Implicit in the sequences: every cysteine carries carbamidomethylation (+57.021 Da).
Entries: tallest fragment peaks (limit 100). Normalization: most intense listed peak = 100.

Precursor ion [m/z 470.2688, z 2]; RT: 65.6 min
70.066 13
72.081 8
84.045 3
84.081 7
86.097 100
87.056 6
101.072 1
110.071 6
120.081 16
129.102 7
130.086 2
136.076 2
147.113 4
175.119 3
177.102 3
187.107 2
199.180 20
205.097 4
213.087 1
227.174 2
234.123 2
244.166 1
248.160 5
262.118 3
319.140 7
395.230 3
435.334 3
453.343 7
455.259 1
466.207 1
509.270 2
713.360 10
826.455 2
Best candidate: LLGFNFTK (99%)
PTMs: none
Formula: C46H70N10O11
Calculated mass: 938.5226 Da
Matched intensity: 80%
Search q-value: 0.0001
Order not fixed by the main ion series: G3-F4
Fragment assignments:
mz,ion
84.081,imm. K-NH3
86.097,imm. L/I
87.056,imm. N
120.081,imm. F
129.102,y1-H2O
130.086,y1-NH3
147.113,y1
177.102,internal-GF-CO
199.180,a2
205.097,internal-GF
227.174,b2
234.123,internal-FN-CO
248.160,y2
262.118,internal-FN
319.140,internal-GFN
395.230,y3
466.207,internal-GFNF
509.270,y4
713.360,y6
826.455,y7

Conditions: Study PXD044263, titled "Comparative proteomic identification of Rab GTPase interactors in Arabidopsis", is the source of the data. The sample comes from Arabidopsis thaliana. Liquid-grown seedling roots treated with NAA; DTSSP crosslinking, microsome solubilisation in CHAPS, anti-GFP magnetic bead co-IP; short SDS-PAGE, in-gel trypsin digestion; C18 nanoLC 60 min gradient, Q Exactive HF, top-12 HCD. Recorded for this sample: strain: Col-0; material: roots; treatment: naphthyl acetic acid; dose: 5 µM; time: 3 days after treatment (17 days growth); medium: 0.3x Murashige and Skoog, 1% sucrose, liquid; extract: anti-GFP co-immunoprecipitation of crosslinked microsomes. Protein cleavage by trypsin.